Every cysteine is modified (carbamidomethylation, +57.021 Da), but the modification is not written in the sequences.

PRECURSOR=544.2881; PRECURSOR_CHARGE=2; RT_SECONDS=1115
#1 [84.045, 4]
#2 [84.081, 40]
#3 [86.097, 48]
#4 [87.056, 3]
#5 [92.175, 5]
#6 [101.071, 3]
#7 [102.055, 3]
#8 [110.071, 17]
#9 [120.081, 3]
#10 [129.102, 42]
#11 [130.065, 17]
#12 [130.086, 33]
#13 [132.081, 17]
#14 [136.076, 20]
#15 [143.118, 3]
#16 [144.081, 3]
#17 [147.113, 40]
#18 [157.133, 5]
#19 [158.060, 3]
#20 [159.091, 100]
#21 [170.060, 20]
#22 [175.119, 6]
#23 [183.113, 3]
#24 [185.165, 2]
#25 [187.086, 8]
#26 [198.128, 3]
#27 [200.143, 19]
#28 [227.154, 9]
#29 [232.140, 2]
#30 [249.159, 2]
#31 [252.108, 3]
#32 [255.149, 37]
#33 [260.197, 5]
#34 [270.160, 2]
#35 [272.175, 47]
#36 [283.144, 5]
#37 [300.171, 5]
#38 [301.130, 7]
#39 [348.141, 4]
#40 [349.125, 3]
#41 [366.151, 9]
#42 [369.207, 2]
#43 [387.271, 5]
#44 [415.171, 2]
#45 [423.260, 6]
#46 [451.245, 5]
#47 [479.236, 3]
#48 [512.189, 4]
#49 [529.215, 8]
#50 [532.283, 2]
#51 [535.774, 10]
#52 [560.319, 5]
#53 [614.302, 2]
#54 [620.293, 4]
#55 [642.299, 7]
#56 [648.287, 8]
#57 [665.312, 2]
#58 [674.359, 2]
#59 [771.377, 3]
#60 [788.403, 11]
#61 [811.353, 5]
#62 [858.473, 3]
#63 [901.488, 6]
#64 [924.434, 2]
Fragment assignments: [(147.113, "y1 +K"), (260.197, "y2 +I"), (423.260, "y3 +Y"), (560.319, "y4 +H"), (674.359, "y5 +N"), (788.403, "y6 +N"), (901.488, "y7 +L"), (451.245, "y7 2+"), (300.171, "b2 +WL"), (665.312, "b5 +NNH"), (129.102, "y1-H2O"), (130.086, "y1-NH3"), (771.377, "y6-NH3"), (648.287, "b5-NH3"), (811.353, "b6-NH3"), (924.434, "b7-NH3"), (272.175, "a2"), (535.774, "precursor-NH3 2+"), (252.108, "internal NH"), (301.130, "internal HY"), (366.151, "internal NNH"), (415.171, "internal NHY"), (479.236, "internal LNNH"), (529.215, "internal NNHY"), (84.081, "Imm-K-NH3"), (86.097, "Imm-L/I"), (87.056, "Imm-N"), (110.071, "Imm-H"), (136.076, "Imm-Y"), (159.091, "Imm-W")]
Best hit: WLNNHYIK [0.99]
Mods: none
Formula: C52H74N14O12
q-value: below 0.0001
Protein match: Glutamate--tRNA ligase (gltX, B6EJQ3)
Location: 308-315
Measured neutral mass: 1086.562 Da
Order not shown by the fragments: none

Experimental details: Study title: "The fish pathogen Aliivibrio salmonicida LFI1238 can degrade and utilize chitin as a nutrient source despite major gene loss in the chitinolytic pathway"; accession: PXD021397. Origin (species): Aliivibrio salmonicida LFI1238. The sample: strain: LFI1238; medium: minimal medium with 1% beta-chitin as sole carbon source; time: mid-exponential phase. Cleavage enzyme: trypsin. Recorded with HCD fragmentation (instrument: Q Exactive).